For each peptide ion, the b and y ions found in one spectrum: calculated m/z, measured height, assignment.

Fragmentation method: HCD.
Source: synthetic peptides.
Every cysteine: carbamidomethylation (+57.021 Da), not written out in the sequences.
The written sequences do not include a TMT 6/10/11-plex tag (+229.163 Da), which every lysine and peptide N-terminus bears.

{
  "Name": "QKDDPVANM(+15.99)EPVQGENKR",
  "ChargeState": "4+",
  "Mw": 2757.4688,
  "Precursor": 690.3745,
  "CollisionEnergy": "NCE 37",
  "masses": [175.119, 323.714, 358.229, 415.760, 416.746, 473.274, 521.800, 571.335, 578.835, 606.853, 643.357, 663.875, 737.392, 773.896, 801.914, 809.414, 832.484, 899.974, 907.475, 945.541, 960.542, 1156.664],
  "heights": [2, 2, 1, 13, 1, 100, 3, 7, 14, 5, 2, 6, 1, 1, 2, 2, 3, 2, 9, 2, 2, 5],
  "label": ["y1", "y3^2+", "b1", "b3^2+", "y5^2+", "b4^2+", "b5^2+", "b6^2+", "y8^2+", "b7^2+", "y9^2+", "b8^2+", "b9^2+", "y11^2+", "b10^2+", "y12^2+", "y5", "b12^2+", "y14^2+", "b4", "y6", "y8"]
}

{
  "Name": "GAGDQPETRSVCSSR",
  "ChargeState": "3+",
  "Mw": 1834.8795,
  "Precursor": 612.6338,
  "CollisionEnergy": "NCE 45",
  "masses": [175.119, 262.151, 287.192, 349.183, 358.229, 415.250, 476.735, 509.214, 530.277, 589.783, 608.282, 614.810, 653.812, 658.336, 695.314, 884.431, 985.479],
  "heights": [46, 7, 10, 7, 13, 20, 25, 14, 100, 9, 13, 5, 18, 31, 29, 4, 3],
  "label": ["y1", "y2", "b1", "y3", "b2", "b3", "y8^2+", "y4", "b4", "y10^2+", "y5", "b10^2+", "y11^2+", "b5", "y6", "b7", "b8"]
}

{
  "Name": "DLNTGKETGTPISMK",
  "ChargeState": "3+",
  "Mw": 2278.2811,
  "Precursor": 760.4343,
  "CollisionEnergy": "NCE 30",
  "masses": [345.197, 376.276, 458.281, 507.316, 544.329, 572.324, 594.348, 608.851, 659.374, 673.372, 687.885, 730.393, 738.409, 803.966, 804.485, 843.477, 854.489, 886.993, 911.511, 962.554, 968.053, 1063.602],
  "heights": [48, 61, 9, 9, 9, 9, 30, 22, 13, 4, 17, 9, 100, 9, 48, 9, 9, 9, 9, 9, 9, 35],
  "label": ["b1", "y1", "b2", "y2", "b6^2+", "b3", "y3", "b7^2+", "b8^2+", "b4", "b9^2+", "b5", "b10^2+", "y11^2+", "y5", "b12^2+", "y12^2+", "b13^2+", "y13^2+", "y7", "y14^2+", "y8"]
}

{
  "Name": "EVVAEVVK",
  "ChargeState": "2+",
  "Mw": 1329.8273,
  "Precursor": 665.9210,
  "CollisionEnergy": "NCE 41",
  "masses": [359.213, 376.276, 458.281, 475.344, 557.350, 574.413, 628.387, 703.455, 757.429, 774.492, 856.498, 873.561, 955.566, 972.629],
  "heights": [100, 91, 80, 36, 54, 27, 45, 18, 77, 40, 42, 21, 19, 17],
  "label": ["b1", "y1", "b2", "y2", "b3", "y3", "b4", "y4", "b5", "y5", "b6", "y6", "b7", "y7"]
}

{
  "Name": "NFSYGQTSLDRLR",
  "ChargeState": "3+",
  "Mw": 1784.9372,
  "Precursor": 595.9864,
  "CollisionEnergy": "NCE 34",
  "masses": [175.119, 222.656, 344.213, 491.282, 578.314, 741.377, 798.398],
  "heights": [43, 100, 14, 14, 57, 14, 14],
  "label": ["y1", "y3^2+", "b1", "b2", "b3", "b4", "b5"]
}

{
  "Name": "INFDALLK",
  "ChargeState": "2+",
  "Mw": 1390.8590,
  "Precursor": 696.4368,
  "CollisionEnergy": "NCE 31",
  "masses": [343.254, 376.276, 457.297, 489.360, 602.444, 604.366, 673.481, 719.393, 788.508, 790.430, 903.514, 935.576, 1016.598, 1049.619],
  "heights": [61, 50, 24, 29, 15, 13, 94, 100, 23, 22, 32, 20, 30, 64],
  "label": ["b1", "y1", "b2", "y2", "y3", "b3", "y4", "b4", "y5", "b5", "b6", "y6", "b7", "y7"]
}

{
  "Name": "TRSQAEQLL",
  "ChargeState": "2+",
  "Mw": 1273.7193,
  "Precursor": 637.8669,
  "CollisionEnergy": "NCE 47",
  "masses": [132.102, 245.186, 331.218, 351.708, 387.227, 451.748, 487.319, 502.287, 515.778, 574.351, 702.410, 773.447, 902.489, 1030.548],
  "heights": [27, 10, 14, 26, 19, 100, 10, 33, 38, 36, 13, 15, 56, 9],
  "label": ["y1", "y2", "b1", "b4^2+", "b5^2+", "b6^2+", "b2", "y4", "b7^2+", "b3", "b4", "b5", "b6", "b7"]
}

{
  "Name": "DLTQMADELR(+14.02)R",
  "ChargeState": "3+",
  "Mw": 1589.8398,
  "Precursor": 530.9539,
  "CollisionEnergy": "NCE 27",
  "masses": [175.119, 229.664, 294.185, 345.197, 345.236, 351.698, 387.217, 452.737, 458.281, 559.329, 587.362, 623.832, 687.387, 702.389, 708.871, 773.426, 889.465, 1004.492, 1133.535],
  "heights": [32, 30, 100, 6, 1, 6, 4, 5, 5, 9, 1, 7, 17, 3, 24, 2, 2, 12, 5],
  "label": ["y1", "y3^2+", "y4^2+", "b1", "y2", "y5^2+", "y6^2+", "y7^2+", "b2", "b3", "y4", "y10^2+", "b4", "y5", "b10^2+", "y6", "b6", "b7", "b8"]
}

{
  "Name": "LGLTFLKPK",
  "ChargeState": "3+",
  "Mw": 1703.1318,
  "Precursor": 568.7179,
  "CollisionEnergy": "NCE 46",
  "masses": [343.254, 376.276, 400.276, 415.797, 472.339, 473.328, 513.360, 545.873, 596.397, 614.407, 616.413, 652.939, 681.450, 761.476, 830.586, 874.560, 943.670, 1090.739, 1191.786],
  "heights": [19, 23, 27, 4, 8, 100, 22, 3, 11, 28, 6, 1, 4, 26, 6, 16, 3, 2, 2],
  "label": ["b1", "y1", "b2", "y3^2+", "y4^2+", "y2", "b3", "y5^2+", "y6^2+", "b4", "b7^2+", "y7^2+", "y8^2+", "b5", "y3", "b6", "y4", "y5", "y6"]
}

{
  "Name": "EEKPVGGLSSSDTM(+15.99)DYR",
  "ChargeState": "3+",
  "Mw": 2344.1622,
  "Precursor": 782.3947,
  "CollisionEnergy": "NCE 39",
  "masses": [175.119, 338.182, 359.213, 423.260, 453.209, 471.787, 488.255, 521.321, 549.832, 578.342, 634.884, 678.400, 701.292, 721.916, 765.432, 822.946, 845.513, 873.470, 929.464, 1004.501, 1155.677, 1304.542],
  "heights": [14, 100, 10, 15, 2, 4, 9, 10, 6, 15, 12, 11, 4, 6, 4, 22, 4, 3, 1, 3, 2, 1],
  "label": ["y1", "y2", "b1", "b3^2+", "y3", "b4^2+", "b2", "b5^2+", "b6^2+", "b7^2+", "b8^2+", "b9^2+", "y5", "b10^2+", "b11^2+", "b12^2+", "b3", "b13^2+", "y15^2+", "b15^2+", "b7", "y12"]
}

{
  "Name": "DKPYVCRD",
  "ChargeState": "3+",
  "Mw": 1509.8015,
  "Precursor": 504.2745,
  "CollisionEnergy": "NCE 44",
  "masses": [134.045, 290.146, 345.197, 351.731, 400.258, 405.184, 450.177, 481.789, 531.323, 549.245, 583.813, 611.339, 702.455, 712.308, 809.361, 962.571],
  "heights": [6, 13, 98, 98, 20, 1, 12, 100, 28, 10, 36, 8, 2, 8, 25, 2],
  "label": ["y1", "y2", "b1", "b2^2+", "b3^2+", "y6^2+", "y3", "b4^2+", "b5^2+", "y4", "y7^2+", "b6^2+", "b2", "y5", "y6", "b4"]
}